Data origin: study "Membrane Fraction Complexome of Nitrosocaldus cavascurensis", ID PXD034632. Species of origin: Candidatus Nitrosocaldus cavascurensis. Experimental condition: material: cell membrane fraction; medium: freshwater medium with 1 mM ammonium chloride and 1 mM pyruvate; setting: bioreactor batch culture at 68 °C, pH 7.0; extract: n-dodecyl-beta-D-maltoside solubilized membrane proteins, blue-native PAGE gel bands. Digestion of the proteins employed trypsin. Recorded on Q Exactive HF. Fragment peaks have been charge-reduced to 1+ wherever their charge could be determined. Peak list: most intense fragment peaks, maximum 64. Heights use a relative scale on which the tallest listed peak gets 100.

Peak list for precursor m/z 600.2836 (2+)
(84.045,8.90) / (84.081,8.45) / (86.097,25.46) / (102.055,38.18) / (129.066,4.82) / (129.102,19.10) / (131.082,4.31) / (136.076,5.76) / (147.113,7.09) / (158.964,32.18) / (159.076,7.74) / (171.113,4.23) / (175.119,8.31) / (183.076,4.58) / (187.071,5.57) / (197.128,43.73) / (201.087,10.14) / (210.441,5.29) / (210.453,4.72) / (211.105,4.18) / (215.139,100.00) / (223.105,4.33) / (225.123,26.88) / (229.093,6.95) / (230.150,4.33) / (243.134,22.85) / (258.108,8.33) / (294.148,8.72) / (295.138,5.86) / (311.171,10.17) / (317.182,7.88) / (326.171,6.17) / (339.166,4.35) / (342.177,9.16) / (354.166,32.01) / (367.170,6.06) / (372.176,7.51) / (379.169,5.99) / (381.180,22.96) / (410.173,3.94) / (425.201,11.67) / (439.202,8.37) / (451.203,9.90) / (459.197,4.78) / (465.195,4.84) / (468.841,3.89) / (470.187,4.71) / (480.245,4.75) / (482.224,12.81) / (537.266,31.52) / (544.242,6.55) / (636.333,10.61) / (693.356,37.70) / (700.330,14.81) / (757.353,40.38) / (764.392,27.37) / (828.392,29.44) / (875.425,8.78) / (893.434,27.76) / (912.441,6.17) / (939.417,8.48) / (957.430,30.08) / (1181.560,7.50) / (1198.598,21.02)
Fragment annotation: [(147.113, "y1 +K"), (294.148, "y2 +M(+15.99)"), (381.180, "y3 +S"), (544.242, "y4 +Y"), (700.330, "y6 +VG"), (757.353, "y7 +G"), (828.392, "y8 +A"), (957.430, "y9 +E"), (243.134, "b2 +EI"), (372.176, "b3 +E"), (129.102, "y1-H2O"), (230.150, "y2-CH4SO"), (317.182, "y3-CH4SO"), (480.245, "y4-CH4SO"), (537.266, "y5-CH4SO"), (636.333, "y6-CH4SO"), (693.356, "y7-CH4SO"), (764.392, "y8-CH4SO"), (893.434, "y9-CH4SO"), (939.417, "y9-H2O"), (225.123, "b2-H2O"), (354.166, "b3-H2O"), (425.201, "b4-H2O"), (482.224, "b5-H2O"), (102.055, "a1"), (215.139, "a2"), (129.066, "int AG"), (183.076, "int EA-H2O"), (201.087, "int EA"), (258.108, "int EAG"), (84.045, "imm E-H2O"), (84.081, "imm K-NH3"), (86.097, "imm L/I"), (136.076, "imm Y")]
First choice: EIEAGVGYSM(+15.99)K
Estimated probability: 0.99
PTMs: oxidation on M10
Formula: C51H82N12O19S
From protein: Glycosyl transferase (NCAV_0347, A0A2K5APG3)
Species: Candidatus Nitrosocaldus
Neutral mass: 1198.553 Da
Order taken from the database: E1-I2, V6-G7